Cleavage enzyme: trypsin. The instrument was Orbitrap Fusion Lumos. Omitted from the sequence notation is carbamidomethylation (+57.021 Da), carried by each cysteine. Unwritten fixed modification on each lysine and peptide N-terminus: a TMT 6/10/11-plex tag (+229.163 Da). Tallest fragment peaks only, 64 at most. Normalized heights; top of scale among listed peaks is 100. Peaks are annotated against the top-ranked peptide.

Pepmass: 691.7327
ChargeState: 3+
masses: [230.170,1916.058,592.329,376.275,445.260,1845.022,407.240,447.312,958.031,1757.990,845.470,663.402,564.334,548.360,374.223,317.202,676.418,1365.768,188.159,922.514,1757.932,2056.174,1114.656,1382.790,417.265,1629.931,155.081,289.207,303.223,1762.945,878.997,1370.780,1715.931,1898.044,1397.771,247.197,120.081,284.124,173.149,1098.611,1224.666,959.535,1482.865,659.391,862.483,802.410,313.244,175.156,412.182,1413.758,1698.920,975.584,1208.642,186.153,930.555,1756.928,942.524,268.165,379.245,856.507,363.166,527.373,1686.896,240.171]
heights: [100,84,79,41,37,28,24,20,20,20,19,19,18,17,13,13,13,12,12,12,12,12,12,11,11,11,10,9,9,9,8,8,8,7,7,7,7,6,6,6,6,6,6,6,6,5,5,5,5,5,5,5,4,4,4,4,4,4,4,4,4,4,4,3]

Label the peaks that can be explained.
imm. F = 120.081, internal PG = 155.081, whole tag = 230.170, internal PGI = 268.165, internal PGE = 284.124, a1 = 289.207, b1 = 317.202, b2 = 374.223, y1 = 376.275, internal PGEQ = 412.182, a3 = 417.265, b3 = 445.260, y2 = 447.312, y3 = 548.360, a4 = 564.334, b4 = 592.329, y4-NH3 = 659.391, y4 = 676.418, b7 = 845.470, y6 = 862.483, y15++ = 878.997, y7 = 959.535, y8-NH3 = 1098.611, b9 = 1114.656, y11-NH3 = 1365.768, y11 = 1382.790, b12 = 1397.771

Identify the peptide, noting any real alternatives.
SGAFVPGIRPGEQTAK
Probability: 99%

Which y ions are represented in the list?
y1, y2, y3, y4, y6, y7, y11 and y15.

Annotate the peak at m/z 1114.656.
m/z 1114.656 is identified as b9, representing the first 9 residues (SGAFVPGIR), charge 1+.

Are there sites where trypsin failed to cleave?
Missed sites: 0.

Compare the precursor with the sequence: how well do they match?
The mass error is -1.0 ppm, as the calculated m/z is 691.7334.